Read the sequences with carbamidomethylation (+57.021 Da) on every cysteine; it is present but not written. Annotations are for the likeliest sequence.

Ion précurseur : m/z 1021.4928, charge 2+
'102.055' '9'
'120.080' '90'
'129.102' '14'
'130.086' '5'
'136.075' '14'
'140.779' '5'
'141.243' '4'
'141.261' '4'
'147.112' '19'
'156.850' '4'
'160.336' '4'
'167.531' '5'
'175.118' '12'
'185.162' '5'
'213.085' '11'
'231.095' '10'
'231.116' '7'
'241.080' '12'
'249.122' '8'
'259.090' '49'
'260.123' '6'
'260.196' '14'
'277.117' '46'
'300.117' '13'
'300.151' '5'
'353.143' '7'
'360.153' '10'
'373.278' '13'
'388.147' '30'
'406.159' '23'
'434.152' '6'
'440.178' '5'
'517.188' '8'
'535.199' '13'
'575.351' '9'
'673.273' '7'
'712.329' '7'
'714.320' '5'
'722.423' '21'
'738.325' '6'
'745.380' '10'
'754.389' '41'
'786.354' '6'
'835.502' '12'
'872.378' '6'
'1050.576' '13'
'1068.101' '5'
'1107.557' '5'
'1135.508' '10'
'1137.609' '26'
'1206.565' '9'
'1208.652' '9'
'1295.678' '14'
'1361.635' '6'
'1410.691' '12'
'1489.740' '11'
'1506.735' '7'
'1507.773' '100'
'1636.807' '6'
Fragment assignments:
- 147.112: y1 +K
- 260.196: y2 +L
- 373.278: y3 +L
- 575.351: y4 +W[+15.9949]
- 722.423: y5 +F
- 835.502: y6 +I
- 1050.576: y8 +SQ
- 1137.609: y9 +S
- 1208.652: y10 +A
- 1295.678: y11 +S
- 1507.773: y13 +PD
- 754.389: y13++
- 1636.807: y14 +E
- 259.090: b2 +EE
- 406.159: b3 +F
- 535.199: b4 +E
- 129.102: y1-H2O
- 130.086: y1-NH3
- 1489.740: y13-H2O
- 745.380: y13-H2O++
- 241.080: b2-H2O
- 388.147: b3-H2O
- 517.188: b4-H2O
- 102.055: a1
- 231.095: a2
- 213.085: internal PD
- 249.122: internal EF-CO
- 277.117: internal EF
- 300.117: internal PDS
- 120.080: immonium F
Assignment: EEFEPDSASSQIFW[+15.9949]LLK
Match probability: 90%
Modified residues: oxidation on W14
Theoretical neutral mass: 2040.9680 Da
Precursor mass error: +1.5 ppm
Residues whose order the peaks leave open: P5-D6, S10-Q11

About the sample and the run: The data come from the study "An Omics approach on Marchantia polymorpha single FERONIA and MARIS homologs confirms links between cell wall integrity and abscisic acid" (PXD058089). Sampled organism(s): Marchantia polymorpha. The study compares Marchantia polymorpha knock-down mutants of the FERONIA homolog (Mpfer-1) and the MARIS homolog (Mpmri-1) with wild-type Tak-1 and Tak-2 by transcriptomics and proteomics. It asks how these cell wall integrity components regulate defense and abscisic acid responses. The sample: run type: fraction series; material: thallus with rhizoids; pooled conditions: Tak-1, Tak-2, Mpfer-1, Mpmri-1; extract: strong cation exchange fractionation; fraction: SCX fraction 6. The protease used was trypsin. MS2 spectra: HCD, acquired on Q Exactive Plus.